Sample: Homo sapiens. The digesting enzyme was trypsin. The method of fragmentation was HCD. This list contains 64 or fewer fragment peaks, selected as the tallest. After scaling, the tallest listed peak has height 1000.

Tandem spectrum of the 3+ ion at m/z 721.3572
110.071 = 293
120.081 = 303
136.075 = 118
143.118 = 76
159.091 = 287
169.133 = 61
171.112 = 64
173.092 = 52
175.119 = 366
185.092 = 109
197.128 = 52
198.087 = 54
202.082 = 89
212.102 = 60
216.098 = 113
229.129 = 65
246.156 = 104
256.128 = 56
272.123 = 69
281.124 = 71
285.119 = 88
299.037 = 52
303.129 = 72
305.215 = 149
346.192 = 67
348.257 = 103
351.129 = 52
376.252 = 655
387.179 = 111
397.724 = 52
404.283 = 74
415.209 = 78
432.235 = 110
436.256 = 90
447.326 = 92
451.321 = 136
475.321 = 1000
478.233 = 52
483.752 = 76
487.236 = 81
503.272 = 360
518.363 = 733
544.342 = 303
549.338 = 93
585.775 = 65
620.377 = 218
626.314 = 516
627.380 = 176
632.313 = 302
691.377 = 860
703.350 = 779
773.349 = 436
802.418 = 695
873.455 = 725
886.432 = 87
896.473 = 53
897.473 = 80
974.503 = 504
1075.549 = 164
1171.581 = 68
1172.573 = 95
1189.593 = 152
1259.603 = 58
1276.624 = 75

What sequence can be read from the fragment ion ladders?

Charge 3+ and m/z 721.3572 put the neutral mass of the precursor at 2161.050 Da.

y ladder (C-terminus first), start = water + proton (19.018):
y1 175.119: +156.101 = R
y2 246.156: +71.037 = A
y3 432.235: +186.079 = W
y4 503.272: +71.037 = A
y5 632.313: +129.041 = E
y6 703.350: +71.037 = A
y7 802.418: +99.068 = V
y8 873.455: +71.037 = A
y9 974.503: +101.048 = T
y10 1075.549: +101.046 = T
y11 1189.593: +114.044 = N
y12 1276.624: +87.031 = S
Between the last y ion and the whole peptide (MH+): 885.43 = a stretch that the mass alone does not identify

b-ion ladder, read starting at the N-terminus, from a single proton (1.007):
b1 376.252: +375.245 = A with the terminal +304.21
b2 475.321: +99.069 = V
b3 626.314: +150.993 = C(+47.98)
b4 773.349: +147.035 = M(+15.99)
b5 886.432: +113.083 = L/I

The spectrum matches [+304.2071]-AVC[+47.9847]M[+15.9949]LSNTTAVAEAWAR, whose calculated mass is 2161.047 Da. The mass differences alone cannot distinguish L from I.

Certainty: fairly confident, 90%
Explained peaks: 475.321 b2; 703.350 y6; 873.455 y8; 802.418 y7; 376.252 b1; 626.314 b3; 974.503 y9; 773.349 b4; 175.119 y1; 503.272 y4; 632.313 y5; 159.091 immonium W; 1075.549 y10; 1189.593 y11; 305.215 tag ion; 216.098 internal NT; 432.235 y3; 246.156 y2; 348.257 a1; 1172.573 y11-NH3; 447.326 a2; 202.082 internal SN; 285.119 internal SNT-H2O; 886.432 b5; 415.209 y3-NH3; 143.118 internal AV-CO; 1276.624 y12; 303.129 internal SNT; 272.123 internal AEA; 1171.581 y11-H2O; 229.129 y2-NH3; 171.112 internal AV; 1259.603 y12-NH3; 198.087 internal NT-H2O; 173.092 internal TA; 299.037 internal C[+47.9847]M[+15.9949]